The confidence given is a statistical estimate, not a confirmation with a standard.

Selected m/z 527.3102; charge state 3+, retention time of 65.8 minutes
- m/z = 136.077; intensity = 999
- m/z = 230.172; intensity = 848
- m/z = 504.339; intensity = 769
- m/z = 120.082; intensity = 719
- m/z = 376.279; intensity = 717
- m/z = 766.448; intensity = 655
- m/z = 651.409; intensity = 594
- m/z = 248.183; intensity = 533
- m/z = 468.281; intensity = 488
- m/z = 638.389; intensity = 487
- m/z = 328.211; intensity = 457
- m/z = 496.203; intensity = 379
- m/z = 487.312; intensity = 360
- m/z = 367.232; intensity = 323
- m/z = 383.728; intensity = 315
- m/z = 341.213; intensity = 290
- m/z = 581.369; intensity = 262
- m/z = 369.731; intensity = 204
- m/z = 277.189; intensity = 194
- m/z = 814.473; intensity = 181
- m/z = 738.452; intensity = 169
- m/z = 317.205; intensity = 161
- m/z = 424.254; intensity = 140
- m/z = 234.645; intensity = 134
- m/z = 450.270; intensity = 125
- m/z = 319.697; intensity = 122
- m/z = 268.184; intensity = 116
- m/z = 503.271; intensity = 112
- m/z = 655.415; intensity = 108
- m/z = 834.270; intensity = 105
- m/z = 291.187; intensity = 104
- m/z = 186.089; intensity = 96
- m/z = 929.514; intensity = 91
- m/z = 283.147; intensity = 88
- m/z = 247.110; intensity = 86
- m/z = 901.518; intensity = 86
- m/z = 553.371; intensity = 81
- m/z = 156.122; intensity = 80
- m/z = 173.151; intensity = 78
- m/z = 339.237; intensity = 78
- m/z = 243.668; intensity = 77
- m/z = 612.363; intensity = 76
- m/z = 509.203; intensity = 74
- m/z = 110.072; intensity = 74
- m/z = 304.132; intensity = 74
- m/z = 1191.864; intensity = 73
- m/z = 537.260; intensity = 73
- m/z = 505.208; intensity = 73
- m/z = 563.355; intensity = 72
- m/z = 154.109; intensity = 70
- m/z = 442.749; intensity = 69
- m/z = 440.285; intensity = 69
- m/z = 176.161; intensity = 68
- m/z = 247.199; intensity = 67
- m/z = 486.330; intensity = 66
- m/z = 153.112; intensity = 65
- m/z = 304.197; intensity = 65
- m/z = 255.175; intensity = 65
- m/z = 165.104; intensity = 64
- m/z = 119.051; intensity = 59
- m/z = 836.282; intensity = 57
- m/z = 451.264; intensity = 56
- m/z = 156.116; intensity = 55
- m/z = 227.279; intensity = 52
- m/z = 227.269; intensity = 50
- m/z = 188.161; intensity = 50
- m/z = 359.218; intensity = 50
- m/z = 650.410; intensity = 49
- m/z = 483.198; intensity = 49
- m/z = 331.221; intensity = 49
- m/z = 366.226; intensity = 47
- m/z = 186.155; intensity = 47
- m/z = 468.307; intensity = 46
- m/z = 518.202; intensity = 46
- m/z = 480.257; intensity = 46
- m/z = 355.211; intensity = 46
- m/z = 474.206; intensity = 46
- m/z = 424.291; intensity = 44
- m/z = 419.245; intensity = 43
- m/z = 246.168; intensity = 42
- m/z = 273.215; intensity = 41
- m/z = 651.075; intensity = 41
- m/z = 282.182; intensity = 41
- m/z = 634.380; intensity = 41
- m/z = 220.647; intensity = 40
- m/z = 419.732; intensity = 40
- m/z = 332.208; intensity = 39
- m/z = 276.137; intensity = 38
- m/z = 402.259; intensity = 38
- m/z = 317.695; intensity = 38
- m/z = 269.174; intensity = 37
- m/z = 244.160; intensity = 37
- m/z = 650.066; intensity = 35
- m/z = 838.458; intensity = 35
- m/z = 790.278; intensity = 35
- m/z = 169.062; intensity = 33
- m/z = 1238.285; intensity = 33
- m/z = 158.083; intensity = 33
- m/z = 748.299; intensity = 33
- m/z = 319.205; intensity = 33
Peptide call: [+229.1629]-HTLGQYFQK[+229.1629]
Probability: 0.99
Alternative assignments: -
Monoisotopic mass: 1578.8924 Da; Matched intensity: 62%; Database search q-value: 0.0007; Protein's organism: Homo sapiens; Neutral mass: 1578.909 Da; Cleavage: one end was not made by the enzyme; Order not fixed by the main ion series: none
Interpreted peaks: 376.279 y1 +K[+229.1629], 504.339 y2 +Q, 651.409 y3 +F, 814.473 y4 +Y, 367.232 b1 +[+229.1629]-H, 468.281 b2 +T, 234.645 b2++, 581.369 b3 +L, 291.187 b3++, 638.389 b4 +G, 319.697 b4++, 766.448 b5 +Q, 383.728 b5++, 929.514 b6 +Y, 486.330 y2-H2O, 487.312 y2-NH3, 244.160 y2-NH3++, 634.380 y3-NH3, 317.695 y3-NH3++, 450.270 b2-H2O, 563.355 b3-H2O, 282.182 b3-H2O++, 339.237 a1, 440.285 a2, 553.371 a3, 738.452 a5, 901.518 a6, 186.089 internal GQ, 276.137 internal FQ, 110.072 H immonium, 120.082 F immonium, 136.077 Y immonium, 230.172 tag ion

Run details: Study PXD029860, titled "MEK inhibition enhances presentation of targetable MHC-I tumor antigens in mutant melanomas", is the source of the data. The material is from Homo sapiens. Sample conditions: strain: SK-MEL-28; material: melanoma cells. The proteins underwent trypsin digestion. Instrument = Orbitrap Exploris 480; fragmentation = HCD.